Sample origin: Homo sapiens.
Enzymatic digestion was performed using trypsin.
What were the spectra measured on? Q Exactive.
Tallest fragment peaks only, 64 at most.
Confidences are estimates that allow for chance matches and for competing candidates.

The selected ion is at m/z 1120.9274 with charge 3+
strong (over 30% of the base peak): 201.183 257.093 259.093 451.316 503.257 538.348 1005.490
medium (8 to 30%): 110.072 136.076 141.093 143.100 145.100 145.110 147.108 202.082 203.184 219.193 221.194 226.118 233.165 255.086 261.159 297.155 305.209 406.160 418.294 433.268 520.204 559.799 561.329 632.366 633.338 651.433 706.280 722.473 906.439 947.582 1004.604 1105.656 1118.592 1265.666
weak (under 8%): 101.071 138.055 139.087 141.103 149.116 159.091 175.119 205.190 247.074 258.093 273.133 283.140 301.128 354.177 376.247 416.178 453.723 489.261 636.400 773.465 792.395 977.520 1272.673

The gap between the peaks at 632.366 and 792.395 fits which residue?
gap=160.029; residue=cysteine (C) with carbamidomethylation; residue mass=160.031

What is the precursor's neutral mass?
Neutral mass: 3359.760 Da; formula: (m/z − 1.00728) × 3.

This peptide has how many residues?
Length: 26 residues.

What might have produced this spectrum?
1. (itraq8)-QGAAC(cam)NVLFVNSVDM(ox)ESLTGPQAISK(itraq8) - 0.90

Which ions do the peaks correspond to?
y1 (451.32); y2 (538.35); y3 (651.43); y4 (722.47); y6 (947.58); y7 (1004.60); y8 (1105.66); b1 (433.27); b3 (561.33); b4 (632.37); b5 (792.40); b6 (906.44); b8 (1118.59); b9 (1265.67); internal-GPQ (283.14); internal-PQA (297.16); internal-GPQA (354.18); internal-NSVD (416.18); immonium Q (101.07)

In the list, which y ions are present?
y1, y2, y3, y4, y6, y7 and y8.

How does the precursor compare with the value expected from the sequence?
From the calculated m/z, 1120.9178, an error of +8.6 ppm follows.

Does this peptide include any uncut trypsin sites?
The peptide contains none.

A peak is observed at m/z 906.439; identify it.
Peak m/z 906.439 -> b6: the first 6 residues (QGAACN), charge 1+.